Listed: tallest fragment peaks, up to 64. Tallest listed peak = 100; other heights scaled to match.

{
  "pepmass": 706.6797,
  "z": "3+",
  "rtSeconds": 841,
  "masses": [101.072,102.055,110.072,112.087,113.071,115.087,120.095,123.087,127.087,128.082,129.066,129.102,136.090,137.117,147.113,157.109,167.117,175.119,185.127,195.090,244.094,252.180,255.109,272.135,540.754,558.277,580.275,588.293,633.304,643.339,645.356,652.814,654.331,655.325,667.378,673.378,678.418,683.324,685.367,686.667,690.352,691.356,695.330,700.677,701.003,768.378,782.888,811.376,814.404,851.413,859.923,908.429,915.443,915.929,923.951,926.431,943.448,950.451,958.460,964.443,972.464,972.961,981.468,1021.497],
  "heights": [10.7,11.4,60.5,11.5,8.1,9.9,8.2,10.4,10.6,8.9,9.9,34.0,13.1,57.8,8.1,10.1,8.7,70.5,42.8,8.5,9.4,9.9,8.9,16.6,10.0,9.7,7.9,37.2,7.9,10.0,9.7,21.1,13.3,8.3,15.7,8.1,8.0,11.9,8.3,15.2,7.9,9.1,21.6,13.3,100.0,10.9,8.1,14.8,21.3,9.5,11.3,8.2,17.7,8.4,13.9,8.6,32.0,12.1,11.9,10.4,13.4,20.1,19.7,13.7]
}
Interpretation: RDQALTEEHARQQHNER, probability 0.99
Mods: none
Chemical formula: C84H136N34O31
Monoisotopic mass: 2117.0111 Da
Explained intensity: 63%
From protein: Alpha-actinin-1 (ACTN1, P12814)
Residues: 614-630
Taxon: Homo sapiens
Neutral mass: 2117.017 Da
Peak labels: 101.07 is imm. Q, 102.06 is imm. E, 110.07 is imm. H, 112.09 is imm. R-NH3, 157.11 is y1-H2O, 175.12 is y1, 185.13 is int. AL, 244.09 is int. DQ, 255.11 is b2-NH3, 272.14 is b2, 540.75 is b9^2, 588.29 is y9^2, 652.81 is y10^2, 654.33 is b11^2, 683.32 is y5, 685.37 is b6, 700.68 is precursor-H2O^3, 701.00 is precursor-NH3^3, 811.38 is y6, 814.40 is b7, 851.41 is y14-NH3^2, 859.92 is y14^2, 915.44 is y15-NH3^2, 923.95 is y15^2, 926.43 is b8-NH3, 943.45 is b8, 950.45 is y7-NH3, 972.46 is b16^2, 972.96 is y16-NH3^2, 981.47 is y16^2, 1021.50 is y8-NH3

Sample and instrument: The sample was sourced from Homo sapiens. Sample details: material: breast tumour tissue (FFPE) spiked with super-SILAC mix. Proteins were digested with trypsin. The peptide ions were fragmented by HCD.